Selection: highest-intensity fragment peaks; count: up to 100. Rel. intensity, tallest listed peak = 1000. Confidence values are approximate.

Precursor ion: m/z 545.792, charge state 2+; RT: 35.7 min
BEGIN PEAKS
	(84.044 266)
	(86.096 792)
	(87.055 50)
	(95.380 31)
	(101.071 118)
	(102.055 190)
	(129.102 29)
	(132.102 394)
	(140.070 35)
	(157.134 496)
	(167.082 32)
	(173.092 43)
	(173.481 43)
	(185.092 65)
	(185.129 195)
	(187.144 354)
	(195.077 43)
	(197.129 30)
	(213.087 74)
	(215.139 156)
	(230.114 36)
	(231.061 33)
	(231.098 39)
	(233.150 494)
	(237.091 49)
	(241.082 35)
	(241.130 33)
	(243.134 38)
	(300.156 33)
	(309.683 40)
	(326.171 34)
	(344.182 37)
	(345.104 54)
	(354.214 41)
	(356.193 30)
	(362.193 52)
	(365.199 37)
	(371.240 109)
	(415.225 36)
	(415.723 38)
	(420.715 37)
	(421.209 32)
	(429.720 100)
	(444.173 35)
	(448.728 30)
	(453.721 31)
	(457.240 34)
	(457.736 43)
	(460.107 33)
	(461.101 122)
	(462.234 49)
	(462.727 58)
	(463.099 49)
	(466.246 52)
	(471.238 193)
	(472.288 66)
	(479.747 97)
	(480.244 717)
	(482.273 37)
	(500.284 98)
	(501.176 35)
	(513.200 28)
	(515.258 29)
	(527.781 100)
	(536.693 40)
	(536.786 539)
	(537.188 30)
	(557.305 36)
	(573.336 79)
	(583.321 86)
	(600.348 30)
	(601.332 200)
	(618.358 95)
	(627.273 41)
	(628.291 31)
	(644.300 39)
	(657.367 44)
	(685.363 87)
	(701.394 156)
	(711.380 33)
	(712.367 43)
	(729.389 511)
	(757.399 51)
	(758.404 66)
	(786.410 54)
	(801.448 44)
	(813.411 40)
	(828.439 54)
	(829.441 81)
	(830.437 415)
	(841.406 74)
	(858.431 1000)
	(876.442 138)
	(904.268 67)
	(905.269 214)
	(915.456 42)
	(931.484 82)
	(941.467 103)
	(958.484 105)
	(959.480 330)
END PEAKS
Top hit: TLRETQETL
Confidence: high
Modified residues: none | Chemical formula: C45H79N13O18 | Theoretical neutral mass: 1089.5666 Da | Share of listed intensity explained: 70% | Bond coverage: 7 of 8 | From protein: Liprin-alpha-1 (PPFIA1, Q13136) | Residues: 53-61 | Order not shown by the fragments: T1-L2
Assigned peaks: 84.044 (imm(E-H2O)) | 86.096 (imm(L/I)) | 101.071 (imm(Q)) | 102.055 (imm(E)) | 132.102 (y1) | 187.144 (a2) | 197.129 (b2-H2O) | 213.087 (int ET-H2O) | 215.139 (b2) | 230.114 (int TQ) | 231.098 (int ET) | 233.150 (y2) | 344.182 (y3-H2O) | 354.214 (b3-NH3) | 356.193 (b6-H2O 2+) | 362.193 (y3) | 365.199 (b6 2+) | 371.240 (b3) | 420.715 (b7-H2O 2+) | 421.209 (b7-NH3 2+) | 429.720 (b7 2+) | 471.238 (b8-H2O 2+) | 472.288 (a4) | 480.244 (b8 2+) | 482.273 (b4-H2O) | 500.284 (b4) | 515.258 (int RETQ) | 536.786 (prec-H2O 2+) | 573.336 (a5) | 583.321 (b5-H2O) | 601.332 (b5) | 701.394 (a6) | 711.380 (b6-H2O) | 712.367 (b6-NH3) | 729.389 (b6) | 830.437 (a7) | 841.406 (b7-NH3) | 858.431 (b7) | 876.442 (y7) | 931.484 (a8) | 941.467 (b8-H2O) | 959.480 (b8)

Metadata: Material from Homo sapiens was analysed. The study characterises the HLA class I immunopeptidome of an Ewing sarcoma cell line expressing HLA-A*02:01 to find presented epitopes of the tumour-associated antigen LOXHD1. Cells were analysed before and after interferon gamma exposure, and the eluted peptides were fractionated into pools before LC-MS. Conditions of this sample: run type: fraction series; strain: SK-N-MC expressing HLA-A*02:01; material: cells; health: Ewing sarcoma; treatment: interferon gamma; dose: 100 IU/mL; time: 24 h; extract: HLA class I peptides (bb7.2 immunoprecipitation); fraction: 3. Digestion enzyme: none used. Measured on Orbitrap Fusion (HCD).